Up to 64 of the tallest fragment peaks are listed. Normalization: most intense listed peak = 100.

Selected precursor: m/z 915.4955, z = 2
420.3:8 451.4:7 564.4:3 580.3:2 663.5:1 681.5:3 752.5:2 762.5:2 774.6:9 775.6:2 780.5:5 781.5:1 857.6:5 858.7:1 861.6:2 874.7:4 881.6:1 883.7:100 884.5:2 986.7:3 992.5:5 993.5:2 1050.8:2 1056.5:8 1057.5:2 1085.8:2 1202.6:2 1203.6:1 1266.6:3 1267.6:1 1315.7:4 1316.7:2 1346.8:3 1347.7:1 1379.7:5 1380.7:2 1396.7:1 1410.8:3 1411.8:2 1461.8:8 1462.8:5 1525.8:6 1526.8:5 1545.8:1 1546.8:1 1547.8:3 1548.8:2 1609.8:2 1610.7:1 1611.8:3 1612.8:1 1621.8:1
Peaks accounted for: 451.4 = y1 | 564.4 = y2 | 774.6 = y4 | 1410.8 = y9 | 420.3 = b1 | 580.3 = b2 | 681.5 = b3 | 780.5 = b4 | 1056.5 = b6 | 1266.6 = b8 | 1379.7 = b9 | 762.5 = b4-18 | 775.6 = y4 13C | 781.5 = b4 13C | 1057.5 = b6 13C | 1267.6 = b8 13C | 1380.7 = b9 13C | 1411.8 = y9 13C
Leading candidate: [+304.2054]-DC[+57.0215]TVEM[+15.9949]PILK[+304.2054], confident
Mods: an iTRAQ 8-plex tag on the N-terminus, carbamidomethylation on C2, oxidation on M6 and an iTRAQ 8-plex tag on K10 | Formula: C65[13C]14H136N18[15N]2O24S2 | Matched intensity: 27% | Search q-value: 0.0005 | Observed mass: 1828.976 Da

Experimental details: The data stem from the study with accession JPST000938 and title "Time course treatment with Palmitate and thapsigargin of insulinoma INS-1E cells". Species: Rattus rattus. Protease: trypsin. Instrument: LTQ Orbitrap Velos (fragmentation by CID). Fragments were measured at unit resolution, so match them within 0.5 m/z.